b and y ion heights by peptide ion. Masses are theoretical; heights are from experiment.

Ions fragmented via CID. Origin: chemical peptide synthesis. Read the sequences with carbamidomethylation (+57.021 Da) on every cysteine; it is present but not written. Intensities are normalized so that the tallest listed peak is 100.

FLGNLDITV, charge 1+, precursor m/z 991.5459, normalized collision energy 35
432.224 5 b4
545.308 18 b5
560.329 2 y5
660.335 39 b6
674.372 2 y6
731.393 10 y7
773.419 100 b7
874.467 56 b8

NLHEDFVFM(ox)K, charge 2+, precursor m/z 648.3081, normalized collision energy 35
294.148 3 y2
365.193 7 b3
441.217 9 y3
494.236 4 b4
534.745 100 y8^2+
540.285 3 y4
591.287 7 y9^2+
609.263 8 b5
687.353 11 y5
756.331 3 b6
802.380 10 y6
855.400 11 b7
931.423 22 y7
1002.468 5 b8
1068.482 14 y8
1149.503 5 b9

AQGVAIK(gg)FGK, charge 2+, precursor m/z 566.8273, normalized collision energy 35
200.103 24 b2
204.134 6 y2
257.124 17 b3
351.203 26 y3
356.193 21 b4
389.235 2 y6^2+
391.730 1 b7^2+
427.230 11 b5
467.279 13 y8^2+
531.309 7 y9^2+
540.314 22 b6
593.341 48 y4
706.425 35 y5
777.462 98 y6
782.452 17 b7
876.530 11 y7
929.520 11 b8
933.552 100 y8
986.542 9 b9

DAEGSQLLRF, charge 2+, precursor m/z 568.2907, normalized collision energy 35
166.086 3 y1
187.071 6 b2
316.114 7 b3
322.187 49 y2
373.135 3 b4
382.227 1 y6^2+
435.271 20 y3
460.167 5 b5
475.259 19 y8^2+
485.751 100 b9^2+
548.355 15 y4
588.226 5 b6
676.414 14 y5
701.310 33 b7
763.446 7 y6
814.394 34 b8
820.468 26 y7
949.510 5 y8
970.495 22 b9

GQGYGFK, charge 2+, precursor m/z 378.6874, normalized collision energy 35
147.113 4 y1
186.087 33 b2
243.109 3 b3
257.637 1 y4^2+
286.147 3 y5^2+
294.181 2 y2
350.177 7 y6^2+
351.203 12 y3
406.172 2 b4
514.266 6 y4
571.287 100 y5
610.262 4 b6

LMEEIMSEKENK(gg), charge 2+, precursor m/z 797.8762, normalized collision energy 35
245.132 5 b2
261.156 23 y1
374.174 11 b3
375.199 19 y2
424.709 3 y6^2+
490.229 4 y7^2+
503.217 33 b4
504.241 15 y3
546.259 1 b9^2+
546.771 5 y8^2+
610.781 3 b10^2+
611.293 4 y9^2+
616.301 38 b5
632.336 49 y4
667.802 15 b11^2+
675.814 44 y10^2+
741.334 85 y11^2+
747.342 36 b6
761.379 37 y5
834.374 6 b7
848.411 100 y6
963.416 33 b8
979.451 99 y7
1091.511 8 b9
1092.535 31 y8
1220.554 20 b10
1221.578 30 y9
1334.597 36 b11
1350.621 8 y10

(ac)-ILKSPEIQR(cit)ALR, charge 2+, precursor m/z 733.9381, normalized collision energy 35
269.186 4 b2
288.203 4 y2
359.240 7 y3
379.238 2 y6^2+
397.281 8 b3
476.279 1 b8^2+
484.313 27 b4
492.285 2 y8^2+
516.325 5 y4
535.801 6 y9^2+
581.366 2 b5
590.340 2 b10^2+
599.849 32 y10^2+
644.384 10 y5
646.882 3 b11^2+
656.391 20 y11^2+
710.408 13 b6
757.468 7 y6
823.492 2 b7
886.510 3 y7
951.551 1 b8
983.563 100 y8
1070.595 77 y9
1108.636 1 b9
1179.673 2 b10
1198.690 8 y10
1292.757 3 b11

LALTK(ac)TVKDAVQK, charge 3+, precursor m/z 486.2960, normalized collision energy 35
185.128 7 b2
529.814 3 y9^2+
580.338 14 y10^2+
636.880 100 y11^2+
672.398 23 y12^2+

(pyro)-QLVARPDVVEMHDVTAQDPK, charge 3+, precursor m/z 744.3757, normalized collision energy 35
244.166 12 y2
279.648 1 y5^2+
359.193 1 y3
395.229 1 b4
431.743 1 b8^2+
481.277 2 b9^2+
487.251 2 y4
505.749 3 y9^2+
545.798 2 b10^2+
551.330 2 b5
558.288 3 y5
571.269 4 y10^2+
611.318 2 b11^2+
635.790 2 y11^2+
659.336 10 y6
679.848 8 b12^2+
685.324 1 y12^2+
734.859 11 y13^2+
737.361 5 b13^2+
758.404 3 y7
763.410 7 b7
786.896 10 b14^2+
792.372 2 y14^2+
837.419 3 b15^2+
840.898 3 y15^2+
862.478 7 b8
872.938 3 b16^2+
873.431 9 y8
918.949 2 y16^2+
936.967 5 b17^2+
961.547 5 b9
994.481 100 b18^2+
1004.002 5 y18^2+
1010.490 4 y9
1043.007 4 b19^2+
1060.544 3 y19^2+
1090.589 7 b10
1221.630 6 b11
1358.688 1 b12

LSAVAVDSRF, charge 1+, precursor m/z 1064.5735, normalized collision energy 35
409.219 100 y3
442.266 4 b5
524.246 5 y4
541.334 2 b6
623.315 2 y5
656.361 1 b7
694.352 5 y6
743.393 2 b8
793.420 4 y7
864.457 7 y8
899.495 28 b9
951.489 2 y9

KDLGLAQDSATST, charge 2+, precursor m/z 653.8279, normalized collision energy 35
207.098 10 y2
244.129 10 b2
308.145 10 y3
357.213 10 b3
466.214 10 y5
500.259 10 b10^2+
527.319 70 b5
550.783 55 b11^2+
581.241 15 y6
594.299 50 b12^2+
598.356 35 b6
709.300 20 y7
726.414 35 b7
780.337 45 y8
841.441 25 b8
893.421 5 y9
928.473 20 b9
950.443 15 y10
999.511 65 b10
1063.527 10 y11
1100.558 100 b11